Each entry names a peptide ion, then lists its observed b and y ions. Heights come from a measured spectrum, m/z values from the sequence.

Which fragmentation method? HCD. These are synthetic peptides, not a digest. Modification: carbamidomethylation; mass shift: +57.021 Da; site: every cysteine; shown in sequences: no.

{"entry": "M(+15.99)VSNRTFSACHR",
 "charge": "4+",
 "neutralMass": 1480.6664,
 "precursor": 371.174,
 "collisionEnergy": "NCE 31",
 "peaks": [[156.593, 84, "y2++"], [175.119, 999, "y1+"], [236.608, 140, "y3++"], [272.126, 135, "y4++"], [312.178, 675, "y2+"], [315.642, 195, "y5++"], [383.517, 54, "y9+++"], [389.177, 64, "y6++"], [412.528, 151, "y10+++"], [472.209, 842, "y3+"], [543.246, 486, "y4+"], [574.773, 171, "y9++"], [618.289, 374, "y10++"], [630.278, 622, "y5+"], [777.346, 74, "y6+"]]}

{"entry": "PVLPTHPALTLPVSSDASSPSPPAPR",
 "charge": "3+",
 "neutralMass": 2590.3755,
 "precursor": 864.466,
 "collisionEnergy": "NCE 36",
 "peaks": [[175.119, 107, "y1+"], [197.128, 727, "b2+"], [269.161, 113, "y5++"], [272.172, 163, "y2+"], [310.213, 164, "b3+"], [404.719, 22, "y8++"], [407.235, 37, "b8++"], [440.262, 160, "y4+"], [463.777, 36, "b9++"], [514.300, 111, "b10++"], [537.314, 371, "y5+"], [619.369, 36, "b12++"], [624.346, 114, "y6+"], [645.372, 232, "b6+"], [721.399, 999, "y7+"], [726.360, 19, "y15++"], [808.431, 376, "y8+"], [813.448, 272, "b16++"], [813.462, 272, "b8+"], [895.463, 526, "y9+"], [926.546, 174, "b9+"], [966.500, 411, "y10+"], [1027.594, 235, "b10+"], [1081.527, 180, "y11+"], [1140.678, 339, "b11+"], [1168.559, 229, "y12+"], [1255.591, 460, "y13+"], [1336.799, 29, "b13+"], [1354.660, 103, "y14+"], [1451.713, 272, "y15+"]]}

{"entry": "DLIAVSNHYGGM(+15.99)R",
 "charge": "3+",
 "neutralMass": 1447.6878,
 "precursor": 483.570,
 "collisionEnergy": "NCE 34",
 "peaks": [[175.119, 260, "y1+"], [229.118, 999, "b2+"], [322.154, 5, "y2+"], [342.202, 190, "b3+"], [368.663, 274, "y6++"], [379.176, 31, "y3+"], [413.239, 46, "b4+"], [425.685, 136, "y7++"], [436.197, 271, "y4+"], [469.201, 527, "y8++"], [518.735, 453, "y9++"], [554.254, 741, "y10++"], [599.261, 230, "y5+"], [610.796, 258, "y11++"], [736.320, 78, "y6+"], [850.362, 34, "y7+"], [937.394, 103, "y8+"], [1036.463, 17, "y9+"], [1107.500, 5, "y10+"]]}